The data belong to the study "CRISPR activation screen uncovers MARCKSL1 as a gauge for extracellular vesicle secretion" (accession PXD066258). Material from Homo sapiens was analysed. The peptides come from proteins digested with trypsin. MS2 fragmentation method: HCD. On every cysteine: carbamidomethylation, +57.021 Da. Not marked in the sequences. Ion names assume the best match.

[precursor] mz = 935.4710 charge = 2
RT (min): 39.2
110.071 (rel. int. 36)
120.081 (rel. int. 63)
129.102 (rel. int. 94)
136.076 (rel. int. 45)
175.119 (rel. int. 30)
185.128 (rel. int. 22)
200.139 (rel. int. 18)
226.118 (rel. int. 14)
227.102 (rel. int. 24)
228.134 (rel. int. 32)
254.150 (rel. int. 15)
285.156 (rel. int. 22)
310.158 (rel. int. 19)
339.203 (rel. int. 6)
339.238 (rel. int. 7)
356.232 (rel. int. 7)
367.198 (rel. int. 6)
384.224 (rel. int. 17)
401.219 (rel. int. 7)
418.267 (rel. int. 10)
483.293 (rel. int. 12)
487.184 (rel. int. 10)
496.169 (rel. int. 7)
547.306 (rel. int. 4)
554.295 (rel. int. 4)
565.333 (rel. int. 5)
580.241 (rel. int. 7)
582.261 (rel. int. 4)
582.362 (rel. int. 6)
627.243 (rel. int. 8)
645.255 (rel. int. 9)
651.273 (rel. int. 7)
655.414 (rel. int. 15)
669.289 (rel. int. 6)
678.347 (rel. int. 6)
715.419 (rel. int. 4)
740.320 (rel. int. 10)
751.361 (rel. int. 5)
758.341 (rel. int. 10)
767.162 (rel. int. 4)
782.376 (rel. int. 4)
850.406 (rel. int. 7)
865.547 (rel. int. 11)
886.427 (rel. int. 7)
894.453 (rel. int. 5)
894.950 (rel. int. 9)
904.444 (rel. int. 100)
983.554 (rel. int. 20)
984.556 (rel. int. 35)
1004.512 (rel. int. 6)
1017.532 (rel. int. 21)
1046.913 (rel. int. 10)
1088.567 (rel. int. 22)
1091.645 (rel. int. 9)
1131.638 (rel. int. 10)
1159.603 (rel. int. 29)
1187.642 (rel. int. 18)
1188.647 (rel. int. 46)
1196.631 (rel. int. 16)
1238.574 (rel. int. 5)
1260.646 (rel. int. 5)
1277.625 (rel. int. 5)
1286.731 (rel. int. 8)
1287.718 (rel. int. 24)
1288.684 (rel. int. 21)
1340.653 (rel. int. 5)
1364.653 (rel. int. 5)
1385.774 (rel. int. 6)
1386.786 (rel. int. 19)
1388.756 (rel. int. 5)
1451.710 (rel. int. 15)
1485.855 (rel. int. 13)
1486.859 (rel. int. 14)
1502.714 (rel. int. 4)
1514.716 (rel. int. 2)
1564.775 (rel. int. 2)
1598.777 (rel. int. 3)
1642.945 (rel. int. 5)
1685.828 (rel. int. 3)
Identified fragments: y4 (418.267); y5 (547.306); y6 (678.347); y8 (904.444); y9 (1017.532); y10 (1088.567); y11 (1159.603); y13 (1451.710); y14 (1598.777); b2 (185.128); b7 (782.376); y1-H2O (129.102); y8-H2O (886.427); b3-H2O (254.150); b4-H2O (401.219); int PEME (487.184); int PEMESA (645.255); immonium F (120.081); immonium Y (136.076)
First choice: LASFYEAAIPEMESAIK (secure, 99%)
PTMs: none
Chemical formula: C85H132N18O27S
Calculated mass: 1868.9230 Da
Bond coverage: 10 of 16
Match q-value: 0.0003
Protein match: Activating signal cointegrator 1 complex subunit 2 (ASCC2, Q9H1I8)
Position in protein: 279-295
Observed mass: 1868.927 Da
Order not shown by the fragments: L1-A2, Y5-E6, P10-E11, S14-K17